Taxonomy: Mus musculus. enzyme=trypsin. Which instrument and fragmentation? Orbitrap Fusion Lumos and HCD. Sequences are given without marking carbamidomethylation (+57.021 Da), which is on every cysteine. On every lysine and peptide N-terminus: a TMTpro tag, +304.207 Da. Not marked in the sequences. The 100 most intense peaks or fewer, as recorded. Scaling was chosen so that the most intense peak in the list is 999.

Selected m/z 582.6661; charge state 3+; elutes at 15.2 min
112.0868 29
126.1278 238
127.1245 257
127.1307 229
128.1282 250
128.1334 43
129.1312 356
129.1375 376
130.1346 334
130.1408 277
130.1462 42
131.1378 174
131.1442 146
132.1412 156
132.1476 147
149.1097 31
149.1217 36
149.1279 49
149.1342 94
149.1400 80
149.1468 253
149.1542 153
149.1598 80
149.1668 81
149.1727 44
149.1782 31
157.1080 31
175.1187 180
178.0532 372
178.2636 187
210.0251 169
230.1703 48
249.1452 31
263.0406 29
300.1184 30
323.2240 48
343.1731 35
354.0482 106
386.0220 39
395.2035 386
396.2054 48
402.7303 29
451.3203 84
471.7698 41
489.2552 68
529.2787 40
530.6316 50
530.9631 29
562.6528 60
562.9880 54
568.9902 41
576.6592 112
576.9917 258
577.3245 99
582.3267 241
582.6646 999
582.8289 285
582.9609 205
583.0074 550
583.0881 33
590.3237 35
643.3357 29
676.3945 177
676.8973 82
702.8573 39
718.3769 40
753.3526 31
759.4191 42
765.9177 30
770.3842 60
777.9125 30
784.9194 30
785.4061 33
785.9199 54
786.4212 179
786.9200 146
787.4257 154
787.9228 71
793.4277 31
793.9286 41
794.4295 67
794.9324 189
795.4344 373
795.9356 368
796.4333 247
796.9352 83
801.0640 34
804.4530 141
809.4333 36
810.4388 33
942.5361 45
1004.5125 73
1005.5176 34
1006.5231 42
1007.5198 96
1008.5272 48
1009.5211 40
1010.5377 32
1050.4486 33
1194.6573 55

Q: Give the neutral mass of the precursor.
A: The calculation (m/z − 1.00728) × 3 returns 1744.976 Da.

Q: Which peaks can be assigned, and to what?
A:
  112.09 imm R-NH3
  126.13 reporter
  127.12 reporter
  127.13 reporter
  128.13 reporter
  128.13 reporter
  129.13 reporter
  129.14 reporter
  130.13 reporter
  130.14 reporter
  130.15 reporter
  131.14 reporter
  131.14 reporter
  132.14 reporter
  132.15 reporter
  157.11 y1-H2O
  175.12 y1
  395.20 y3
  396.21 y7 3+
  402.73 b4 2+
  471.77 y5 2+
  529.28 y6 2+
  576.66 p-H2O 3+
  576.99 p-NH3 3+
  577.32 p-NH3 3+ 13C
  582.66 p 3+
  643.34 y8 2+
  676.39 b6 2+
  676.90 b6 2+ 13C
  804.45 b4
  942.54 y5

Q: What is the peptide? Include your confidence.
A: RVEDKDGYR
ID confidence: 90%